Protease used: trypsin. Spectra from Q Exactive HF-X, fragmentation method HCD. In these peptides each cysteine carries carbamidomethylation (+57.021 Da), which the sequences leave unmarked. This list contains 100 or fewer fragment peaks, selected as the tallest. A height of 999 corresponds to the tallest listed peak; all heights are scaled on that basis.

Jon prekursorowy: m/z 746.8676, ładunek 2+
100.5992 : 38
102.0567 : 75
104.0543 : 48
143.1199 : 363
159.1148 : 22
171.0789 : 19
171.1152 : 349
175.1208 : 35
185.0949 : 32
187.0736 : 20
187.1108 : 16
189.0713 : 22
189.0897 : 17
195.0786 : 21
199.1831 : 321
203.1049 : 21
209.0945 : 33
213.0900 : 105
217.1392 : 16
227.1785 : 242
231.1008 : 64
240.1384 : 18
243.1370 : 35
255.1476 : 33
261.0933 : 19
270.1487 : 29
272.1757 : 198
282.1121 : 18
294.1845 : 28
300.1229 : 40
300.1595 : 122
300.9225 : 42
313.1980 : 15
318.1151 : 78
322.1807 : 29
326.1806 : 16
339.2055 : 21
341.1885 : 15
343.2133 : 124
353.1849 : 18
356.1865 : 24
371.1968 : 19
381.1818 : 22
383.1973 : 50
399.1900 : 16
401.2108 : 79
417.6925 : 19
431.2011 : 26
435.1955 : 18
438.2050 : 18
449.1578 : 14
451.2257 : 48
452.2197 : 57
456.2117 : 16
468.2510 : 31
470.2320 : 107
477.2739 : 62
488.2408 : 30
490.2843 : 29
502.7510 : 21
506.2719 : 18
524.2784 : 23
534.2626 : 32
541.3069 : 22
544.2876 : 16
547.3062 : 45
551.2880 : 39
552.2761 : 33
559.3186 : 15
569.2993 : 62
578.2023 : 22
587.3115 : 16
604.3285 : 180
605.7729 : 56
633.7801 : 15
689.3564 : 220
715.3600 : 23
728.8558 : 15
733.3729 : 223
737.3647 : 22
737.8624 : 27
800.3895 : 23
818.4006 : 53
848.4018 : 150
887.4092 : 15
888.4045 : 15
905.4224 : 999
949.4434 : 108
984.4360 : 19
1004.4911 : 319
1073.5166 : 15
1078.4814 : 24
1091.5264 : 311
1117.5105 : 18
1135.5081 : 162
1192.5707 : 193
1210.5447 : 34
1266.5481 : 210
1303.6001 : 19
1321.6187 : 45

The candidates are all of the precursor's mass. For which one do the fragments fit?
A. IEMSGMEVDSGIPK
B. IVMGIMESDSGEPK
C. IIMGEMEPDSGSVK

The answer is IIMGEMEPDSGSVK, option C. Matched b and y ions: 2 for A, 0 for B and 10 for C.

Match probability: 98%
Matched peaks:
102.06  immonium E
104.05  immonium M
199.18  a2
227.18  b2
282.11  internal PDS-18
300.12  internal PDS
318.12  internal MGE
431.20  internal IMGE
449.16  internal MGEM
477.27  y5
544.29  b5
633.78  y12(2+)
689.36  y7
737.86  p-18(2+)
800.39  y8-18
818.40  y8
949.44  y9
1078.48  y10
1135.51  y11
1266.55  y12
Likely co-fragmented peptide: GLETSVGDEGGFAPR (2+), giving b2 171.12, y1 175.12, y2 272.18, b3 300.16, y3 343.21, b4 401.21, b5 488.24, y4 490.28, y5 547.31, b6 587.31, y6 604.33, y7 733.37, y8 848.40, b9 888.40, y9 905.42, y10 1004.49, y11 1091.53, y12 1192.57, y13 1321.62